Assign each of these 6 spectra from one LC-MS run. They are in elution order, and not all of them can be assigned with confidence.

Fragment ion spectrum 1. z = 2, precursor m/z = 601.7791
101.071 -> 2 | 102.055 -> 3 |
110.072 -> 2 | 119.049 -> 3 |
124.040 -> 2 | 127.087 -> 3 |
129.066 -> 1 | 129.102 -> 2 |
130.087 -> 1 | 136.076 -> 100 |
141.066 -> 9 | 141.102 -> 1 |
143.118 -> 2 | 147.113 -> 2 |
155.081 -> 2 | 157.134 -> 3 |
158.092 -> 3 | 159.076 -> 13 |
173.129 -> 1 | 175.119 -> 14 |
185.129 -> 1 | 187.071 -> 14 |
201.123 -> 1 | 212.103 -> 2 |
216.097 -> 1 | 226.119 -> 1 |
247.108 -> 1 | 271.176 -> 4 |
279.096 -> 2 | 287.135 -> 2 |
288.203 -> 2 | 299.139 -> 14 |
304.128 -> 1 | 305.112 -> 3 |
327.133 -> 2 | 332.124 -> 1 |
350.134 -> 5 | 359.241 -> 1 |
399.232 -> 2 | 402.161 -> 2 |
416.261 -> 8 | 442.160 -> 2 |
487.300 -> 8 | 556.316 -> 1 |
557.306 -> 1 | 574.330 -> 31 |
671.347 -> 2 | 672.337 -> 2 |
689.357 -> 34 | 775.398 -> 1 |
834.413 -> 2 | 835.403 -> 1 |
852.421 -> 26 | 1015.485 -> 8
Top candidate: GEYYDSAGALR with an M+1 precursor (99%)
Explained peaks: 175.119 (y1); 288.203 (y2); 359.241 (y3); 416.261 (y4); 487.300 (y5); 574.330 (y6); 689.357 (y7); 852.421 (y8); 1015.485 (y9); 187.071 (b2); 350.134 (b3); 158.092 (y1-NH3); 271.176 (y2-NH3); 399.232 (y4-NH3); 556.316 (y6-H2O); 557.306 (y6-NH3); 671.347 (y7-H2O); 672.337 (y7-NH3); 834.413 (y8-H2O); 332.124 (b3-H2O); 159.076 (a2); 101.071 (int. AG-CO); 129.066 (int. AG); 157.134 (int. AL-CO); 185.129 (int. AL); 216.097 (int. SAG); 279.096 (int. YD); 287.135 (int. SAGA); 299.139 (int. YY-CO); 327.133 (int. YY); 442.160 (int. YYD); 102.055 (E immonium); 136.076 (Y immonium)

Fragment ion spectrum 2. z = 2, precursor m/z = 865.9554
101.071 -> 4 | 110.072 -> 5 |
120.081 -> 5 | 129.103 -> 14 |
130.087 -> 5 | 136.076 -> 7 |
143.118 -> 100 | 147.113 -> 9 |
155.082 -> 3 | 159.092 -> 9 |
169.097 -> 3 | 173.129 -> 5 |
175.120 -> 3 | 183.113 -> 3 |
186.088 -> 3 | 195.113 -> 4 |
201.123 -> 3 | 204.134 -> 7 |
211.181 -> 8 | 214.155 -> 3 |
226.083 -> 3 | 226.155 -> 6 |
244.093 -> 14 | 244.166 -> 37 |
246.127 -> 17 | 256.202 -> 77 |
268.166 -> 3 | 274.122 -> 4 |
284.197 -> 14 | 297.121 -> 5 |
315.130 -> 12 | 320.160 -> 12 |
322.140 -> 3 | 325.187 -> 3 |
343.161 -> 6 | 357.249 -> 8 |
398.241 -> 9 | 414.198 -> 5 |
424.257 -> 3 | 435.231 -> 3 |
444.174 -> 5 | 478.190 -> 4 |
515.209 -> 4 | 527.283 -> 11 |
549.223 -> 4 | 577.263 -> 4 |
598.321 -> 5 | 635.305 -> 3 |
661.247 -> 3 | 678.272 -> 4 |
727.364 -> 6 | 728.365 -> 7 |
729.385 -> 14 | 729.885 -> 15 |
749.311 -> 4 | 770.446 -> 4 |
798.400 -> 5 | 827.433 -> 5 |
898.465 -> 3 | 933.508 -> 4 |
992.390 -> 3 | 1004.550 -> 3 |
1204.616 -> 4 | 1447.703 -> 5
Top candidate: (+57.02)-LINEAEAYANEVIPK (75%); or something unlisted (25%)
Explained peaks: 147.113 (y1); 244.166 (y2); 357.249 (y3); 770.446 (y7); 933.508 (y8); 1004.550 (y9); 1204.616 (y11); 1447.703 (y13); 284.197 (b2); 398.241 (b3); 527.283 (b4); 598.321 (b5); 727.364 (b6); 798.400 (b7); 129.103 (y1-H2O); 130.087 (y1-NH3); 226.155 (y2-H2O); 143.118 (a1); 256.202 (a2); 186.088 (int. AN); 226.083 (int. NE-H2O); 244.093 (int. NE); 297.121 (int. NEA-H2O); 315.130 (int. NEA); 343.161 (int. NEV); 414.198 (int. ANEV); 444.174 (int. NEAE); 478.190 (int. YANE); 136.076 (Y immonium)

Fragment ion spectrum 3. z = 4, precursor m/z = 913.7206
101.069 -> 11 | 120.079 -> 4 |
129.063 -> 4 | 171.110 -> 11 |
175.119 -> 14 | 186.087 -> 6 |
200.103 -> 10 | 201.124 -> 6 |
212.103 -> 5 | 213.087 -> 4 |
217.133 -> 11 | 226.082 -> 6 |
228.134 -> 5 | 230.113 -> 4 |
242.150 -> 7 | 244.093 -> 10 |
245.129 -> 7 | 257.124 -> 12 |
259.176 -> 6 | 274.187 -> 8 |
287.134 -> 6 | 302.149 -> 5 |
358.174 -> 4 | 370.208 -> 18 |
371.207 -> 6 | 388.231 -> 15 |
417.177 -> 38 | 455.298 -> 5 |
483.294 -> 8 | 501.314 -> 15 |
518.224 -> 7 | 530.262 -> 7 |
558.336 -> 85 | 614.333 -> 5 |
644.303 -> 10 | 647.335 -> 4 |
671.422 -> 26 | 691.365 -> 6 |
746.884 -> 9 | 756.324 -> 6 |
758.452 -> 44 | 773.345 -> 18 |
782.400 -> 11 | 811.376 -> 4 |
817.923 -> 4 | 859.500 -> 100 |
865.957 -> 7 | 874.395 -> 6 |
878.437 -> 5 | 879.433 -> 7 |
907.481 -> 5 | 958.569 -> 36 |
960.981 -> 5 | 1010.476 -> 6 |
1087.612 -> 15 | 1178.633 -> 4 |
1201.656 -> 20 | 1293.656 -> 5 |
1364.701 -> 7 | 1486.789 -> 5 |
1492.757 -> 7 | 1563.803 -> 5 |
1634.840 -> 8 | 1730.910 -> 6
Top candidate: LGAQIMGVHTGLDAQAAGQTPFGDLNEVTSLGLNVR with an M+1 precursor (99%)
Explained peaks: 175.119 (y1); 274.187 (y2); 388.231 (y3); 501.314 (y4); 558.336 (y5); 671.422 (y6); 758.452 (y7); 859.500 (y8); 958.569 (y9); 1087.612 (y10); 1201.656 (y11); 1486.789 (y14); 1730.910 (y16); 865.957 (y16^2); 171.110 (b2); 242.150 (b3); 370.208 (b4); 483.294 (b5); 614.333 (b6); 907.481 (b9); 1178.633 (b12); 1293.656 (b13); 647.335 (b13^2); 1364.701 (b14); 1492.757 (b15); 746.884 (b15^2); 1563.803 (b16); 782.400 (b16^2); 1634.840 (b17); 817.923 (b17^2); 960.981 (b20^2); 371.207 (y3-NH3); 455.298 (a5); 186.087 (int. GQ); 200.103 (int. AQ); 201.124 (int. VT); 212.103 (int. QT-H2O); 217.133 (int. PF-CO); 226.082 (int. NE-H2O); 228.134 (int. LN); 230.113 (int. QT); 244.093 (int. NE); 245.129 (int. PF); 257.124 (int. GAQ); 287.134 (int. GQT); 302.149 (int. PFG); 358.174 (int. AGQT); 417.177 (int. PFGD); 530.262 (int. PFGDL); 644.303 (int. PFGDLN); 120.079 (F immonium)

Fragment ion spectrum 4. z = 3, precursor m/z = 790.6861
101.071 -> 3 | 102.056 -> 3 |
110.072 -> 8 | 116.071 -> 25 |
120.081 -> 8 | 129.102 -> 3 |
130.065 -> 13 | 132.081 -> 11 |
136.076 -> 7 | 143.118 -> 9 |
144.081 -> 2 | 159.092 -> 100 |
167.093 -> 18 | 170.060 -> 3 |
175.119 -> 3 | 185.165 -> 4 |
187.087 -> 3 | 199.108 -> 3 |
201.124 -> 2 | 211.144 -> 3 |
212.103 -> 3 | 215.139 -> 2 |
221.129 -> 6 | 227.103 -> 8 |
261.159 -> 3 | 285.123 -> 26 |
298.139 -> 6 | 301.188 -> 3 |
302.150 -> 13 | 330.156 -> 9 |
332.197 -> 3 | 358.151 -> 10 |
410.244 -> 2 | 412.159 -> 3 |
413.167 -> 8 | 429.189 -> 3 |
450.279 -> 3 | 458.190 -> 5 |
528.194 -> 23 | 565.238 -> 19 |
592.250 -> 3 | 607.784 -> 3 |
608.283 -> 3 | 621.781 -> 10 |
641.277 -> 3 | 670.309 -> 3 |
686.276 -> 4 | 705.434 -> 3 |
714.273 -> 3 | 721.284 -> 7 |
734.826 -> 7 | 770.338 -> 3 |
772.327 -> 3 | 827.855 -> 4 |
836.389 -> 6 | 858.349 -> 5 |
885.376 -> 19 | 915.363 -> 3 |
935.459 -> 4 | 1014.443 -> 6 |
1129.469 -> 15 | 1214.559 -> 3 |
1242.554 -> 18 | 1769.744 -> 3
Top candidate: (+57.02)-HYAYEHGVDLPEADDWIWP (50%); or H(+57.02)YAYEHGVDLPEADDWIWP (25%); or something unlisted (25%)
The doubt is over which residue is modified.
Explained peaks (best match): 116.071 (y1); 302.150 (y2); 358.151 (b2); 429.189 (b3); 592.250 (b4); 858.349 (b6); 915.363 (b7); 458.190 (b7^2); 1014.443 (b8); 1129.469 (b9); 565.238 (b9^2); 1242.554 (b10); 621.781 (b10^2); 670.309 (b11^2); 734.826 (b12^2); 770.338 (b13^2); 827.855 (b14^2); 1769.744 (b15); 885.376 (b15^2); 167.093 (a1); 330.156 (a2); 1214.559 (a10); 199.108 (int. PE-CO); 211.144 (int. LP); 227.103 (int. PE); 298.139 (int. PEA); 413.167 (int. PEAD); 528.194 (int. PEADD); 714.273 (int. PEADDW); 102.056 (E immonium); 110.072 (H immonium); 136.076 (Y immonium); 159.092 (W immonium)

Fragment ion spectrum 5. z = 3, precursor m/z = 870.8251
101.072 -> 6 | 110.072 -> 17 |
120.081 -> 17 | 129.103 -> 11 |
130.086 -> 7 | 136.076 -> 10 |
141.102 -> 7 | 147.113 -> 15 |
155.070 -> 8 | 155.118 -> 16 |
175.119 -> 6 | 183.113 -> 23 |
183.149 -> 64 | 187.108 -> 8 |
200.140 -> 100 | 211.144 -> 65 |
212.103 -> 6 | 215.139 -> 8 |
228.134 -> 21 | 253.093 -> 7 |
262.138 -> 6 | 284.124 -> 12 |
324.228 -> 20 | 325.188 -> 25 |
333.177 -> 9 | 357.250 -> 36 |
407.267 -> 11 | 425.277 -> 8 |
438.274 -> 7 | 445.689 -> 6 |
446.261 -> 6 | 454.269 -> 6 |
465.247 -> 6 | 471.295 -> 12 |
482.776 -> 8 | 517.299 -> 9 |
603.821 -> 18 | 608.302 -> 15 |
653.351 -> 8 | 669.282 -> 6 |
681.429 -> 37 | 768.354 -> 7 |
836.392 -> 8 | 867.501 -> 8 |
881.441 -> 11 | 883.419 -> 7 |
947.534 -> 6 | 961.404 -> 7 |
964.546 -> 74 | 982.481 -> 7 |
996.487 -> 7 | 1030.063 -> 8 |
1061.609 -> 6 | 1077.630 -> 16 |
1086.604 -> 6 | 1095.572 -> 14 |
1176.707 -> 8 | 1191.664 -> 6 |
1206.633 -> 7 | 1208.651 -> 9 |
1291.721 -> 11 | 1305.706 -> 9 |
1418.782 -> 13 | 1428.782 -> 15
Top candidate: NLPLLTLSSEIHDVLPGEPLNPLK with an M+1 precursor (99%)
Explained peaks: 147.113 (y1); 357.250 (y3); 471.295 (y4); 681.429 (y6); 867.501 (y8); 964.546 (y9); 482.776 (y9^2); 1077.630 (y10); 1176.707 (y11); 1291.721 (y12); 1428.782 (y13); 1030.063 (y19^2); 1086.604 (y20^2); 1191.664 (y22^2); 228.134 (b2); 325.188 (b3); 438.274 (b4); 129.103 (y1-H2O); 130.086 (y1-NH3); 454.269 (y4-NH3); 947.534 (y9-NH3); 200.140 (a2); 183.149 (int. LP-CO); 211.144 (int. LP); 212.103 (int. NP); 215.139 (int. LT); 253.093 (int. HD); 284.124 (int. PGE); 324.228 (int. LPL); 425.277 (int. PLLT); 465.247 (int. IHDV); 608.302 (int. PGEPLN); 110.072 (H immonium)

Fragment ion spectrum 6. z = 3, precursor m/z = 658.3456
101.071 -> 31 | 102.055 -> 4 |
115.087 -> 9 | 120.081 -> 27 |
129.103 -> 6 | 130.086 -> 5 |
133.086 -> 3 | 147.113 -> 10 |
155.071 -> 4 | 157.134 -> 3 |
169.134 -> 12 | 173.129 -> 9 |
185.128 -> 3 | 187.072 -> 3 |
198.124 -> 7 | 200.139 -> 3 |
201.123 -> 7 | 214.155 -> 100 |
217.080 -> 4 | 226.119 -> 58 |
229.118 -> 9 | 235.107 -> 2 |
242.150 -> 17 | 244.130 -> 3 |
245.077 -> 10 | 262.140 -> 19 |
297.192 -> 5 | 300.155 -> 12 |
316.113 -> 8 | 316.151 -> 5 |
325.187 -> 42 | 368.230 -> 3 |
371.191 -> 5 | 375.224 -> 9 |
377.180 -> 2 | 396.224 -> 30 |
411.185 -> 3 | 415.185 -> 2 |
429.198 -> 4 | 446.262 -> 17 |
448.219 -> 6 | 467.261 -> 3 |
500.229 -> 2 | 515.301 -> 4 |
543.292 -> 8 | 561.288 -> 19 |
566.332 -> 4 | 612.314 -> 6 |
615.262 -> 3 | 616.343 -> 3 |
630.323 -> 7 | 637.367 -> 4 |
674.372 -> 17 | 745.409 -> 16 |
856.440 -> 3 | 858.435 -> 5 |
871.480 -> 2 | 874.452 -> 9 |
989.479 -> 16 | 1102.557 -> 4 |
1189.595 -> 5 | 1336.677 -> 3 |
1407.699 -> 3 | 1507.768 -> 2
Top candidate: (+57.02)-AIPQVAFSLDEALDALDK (65%); or something unlisted (35%)
Explained peaks: 147.113 (y1); 262.140 (y2); 375.224 (y3); 446.262 (y4); 561.288 (y5); 674.372 (y6); 745.409 (y7); 874.452 (y8); 989.479 (y9); 1102.557 (y10); 1189.595 (y11); 1407.699 (y13); 242.150 (b2); 467.261 (b4); 566.332 (b5); 637.367 (b6); 129.103 (y1-H2O); 130.086 (y1-NH3); 244.130 (y2-H2O); 856.440 (y8-H2O); 101.071 (a1); 214.155 (a2); 157.134 (int. AL-CO); 173.129 (int. SL-CO); 185.128 (int. AL); 187.072 (int. DA); 198.124 (int. PQ-CO); 201.123 (int. SL); 217.080 (int. DE-CO); 226.119 (int. PQ); 229.118 (int. LD); 235.107 (int. FS); 245.077 (int. DE); 300.155 (int. ALD); 316.113 (int. DEA); 316.151 (int. SLD); 325.187 (int. PQV); 371.191 (int. ALDA); 396.224 (int. PQVA); 415.185 (int. DALD); 429.198 (int. LDEA); 543.292 (int. PQVAF); 630.323 (int. PQVAFS); 102.055 (E immonium); 120.081 (F immonium)

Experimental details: This one is from Methylomonas sp. The study asks why a single-point mutation (L219M) in alanyl-tRNA synthetase raises lactate tolerance in the methanotroph Methylomonas sp. DH-1. Whole-cell proteomes of strains carrying wild-type AlaRS or AlaRS L219M were compared under normal growth and lactate stress. Conditions of this sample: strain: DH-1; material: cells; medium: nitrate mineral salts medium with 20% methane. Enzyme: trypsin. Instrument: Q Exactive Plus (fragmentation by HCD).